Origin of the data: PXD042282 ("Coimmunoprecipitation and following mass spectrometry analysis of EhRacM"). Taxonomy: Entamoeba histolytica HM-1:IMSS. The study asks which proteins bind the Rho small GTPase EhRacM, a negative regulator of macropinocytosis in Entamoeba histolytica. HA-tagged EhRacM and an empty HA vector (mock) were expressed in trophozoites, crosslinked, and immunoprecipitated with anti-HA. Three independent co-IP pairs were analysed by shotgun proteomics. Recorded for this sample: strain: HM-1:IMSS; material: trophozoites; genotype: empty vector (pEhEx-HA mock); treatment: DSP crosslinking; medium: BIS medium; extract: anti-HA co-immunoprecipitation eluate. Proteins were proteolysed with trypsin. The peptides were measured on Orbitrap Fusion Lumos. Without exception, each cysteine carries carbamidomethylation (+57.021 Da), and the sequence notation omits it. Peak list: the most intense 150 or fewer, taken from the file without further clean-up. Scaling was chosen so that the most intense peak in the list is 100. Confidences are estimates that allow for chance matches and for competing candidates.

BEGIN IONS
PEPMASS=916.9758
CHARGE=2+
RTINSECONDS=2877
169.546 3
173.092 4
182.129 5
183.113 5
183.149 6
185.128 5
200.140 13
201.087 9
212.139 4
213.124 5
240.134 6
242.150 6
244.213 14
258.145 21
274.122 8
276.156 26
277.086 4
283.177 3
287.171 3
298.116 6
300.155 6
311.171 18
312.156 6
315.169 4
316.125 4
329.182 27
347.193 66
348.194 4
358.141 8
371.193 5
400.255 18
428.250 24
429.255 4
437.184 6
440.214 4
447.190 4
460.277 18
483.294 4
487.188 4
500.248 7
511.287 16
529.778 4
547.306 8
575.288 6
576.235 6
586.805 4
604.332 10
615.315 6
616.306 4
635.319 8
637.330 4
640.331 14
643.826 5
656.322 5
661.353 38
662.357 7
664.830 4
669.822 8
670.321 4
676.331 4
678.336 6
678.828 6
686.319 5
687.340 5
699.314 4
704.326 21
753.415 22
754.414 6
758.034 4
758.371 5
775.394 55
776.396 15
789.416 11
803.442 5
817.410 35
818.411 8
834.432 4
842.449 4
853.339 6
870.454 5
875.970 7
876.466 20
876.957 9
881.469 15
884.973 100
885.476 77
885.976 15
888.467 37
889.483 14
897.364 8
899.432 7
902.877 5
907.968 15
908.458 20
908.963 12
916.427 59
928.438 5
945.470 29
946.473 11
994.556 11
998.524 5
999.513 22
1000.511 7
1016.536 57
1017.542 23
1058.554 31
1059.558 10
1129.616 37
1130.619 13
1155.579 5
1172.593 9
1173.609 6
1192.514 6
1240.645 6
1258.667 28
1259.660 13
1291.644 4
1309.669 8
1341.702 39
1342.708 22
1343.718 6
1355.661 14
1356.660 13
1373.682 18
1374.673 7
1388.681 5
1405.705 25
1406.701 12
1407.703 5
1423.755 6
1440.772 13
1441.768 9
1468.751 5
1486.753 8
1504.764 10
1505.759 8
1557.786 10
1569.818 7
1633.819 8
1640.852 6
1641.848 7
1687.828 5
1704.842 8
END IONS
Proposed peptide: KAEVM[Oxidation]EIQINGGSIAEK
Chance of being right: 99%
PTMs: oxidation on M5; Matched intensity: 83%; Backbone bonds with an ion: 15 of 16; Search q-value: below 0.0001; Neutral mass: 1831.937 Da; Residues the ladder does not order: E16-K17
Peaks accounted for: 276.16 y2+; 347.19 y3+; 460.28 y4+; 547.31 y5+; 604.33 y6+; 661.35 y7+; 775.39 y8+; 888.47 y9+; 1016.54 y10+; 1129.62 y11+; 1258.67 y12+; 1405.71 y13+; 1504.76 y14+; 1633.82 y15+; 1704.84 y16+; 200.14 b2+; 329.18 b3+; 428.25 b4+; 575.29 b5+; 704.33 b6+; 817.41 b7+; 945.47 b8+; 1058.55 b9+; 529.78 b9++; 1172.59 b10+; 586.81 b10++; 615.32 b11++; 643.83 b12++; 1373.68 b13+; 687.34 b13++; 1486.75 b14+; 1557.79 b15+; 258.15 y2-H2O+; 758.37 y8-NH3+; 870.45 y9-H2O+; 998.52 y10-H2O+; 999.51 y10-NH3+; 1240.65 y12-H2O+; 1341.70 y13-CH4SO+; 1388.68 y13-NH3+; 1440.77 y14-CH4SO+; 1569.82 y15-CH4SO+; 1640.85 y16-CH4SO+; 1687.83 y16-NH3+; 182.13 b2-H2O+; 183.11 b2-NH3+; 311.17 b3-H2O+; 312.16 b3-NH3+; 511.29 b5-CH4SO+; 640.33 b6-CH4SO+; 686.32 b6-H2O+; 753.42 b7-CH4SO+; 881.47 b8-CH4SO+; 928.44 b8-NH3+; 994.56 b9-CH4SO+; 1155.58 b10-NH3+; 635.32 b12-NH3++; 1309.67 b13-CH4SO+; 1355.66 b13-H2O+; 678.34 b13-H2O++; 678.83 b13-NH3++; 1468.75 b14-H2O+; 400.26 a4+; 676.33 a6+; 789.42 a7+; 884.97 parent-CH4SO++; 907.97 parent-H2O++; 908.46 parent-NH3++; 173.09 int AE-CO; 185.13 int IA; 201.09 int AE; 242.15 int IQ; 277.09 int M[Oxidation]E; 300.16 int AEV; 315.17 int GGSI; 316.13 int NGGS; 371.19 int EIQ; 447.19 int AEVM[Oxidation]; 348.19 y3+ isotope; 429.26 b4+ isotope; 662.36 y7+ isotope; 754.41 b7-CH4SO+ isotope; 776.40 y8+ isotope; 818.41 b7+ isotope; 885.48 parent-CH4SO++ isotope; 885.98 parent-CH4SO++ 2nd isotope; 908.96 parent-NH3++ isotope; 946.47 b8+ isotope; 1000.51 y10-NH3+ isotope; 1017.54 y10+ isotope; 1059.56 b9+ isotope; 1130.62 y11+ isotope; 1259.66 y12+ isotope; 1342.71 y13-CH4SO+ isotope; 1343.72 y13-CH4SO+ 2nd isotope; 1356.66 b13-H2O+ isotope; 1406.70 y13+ isotope; 1407.70 y13+ 2nd isotope; 1441.77 y14-CH4SO+ isotope; 1505.76 y14+ isotope; 1641.85 y16-CH4SO+ isotope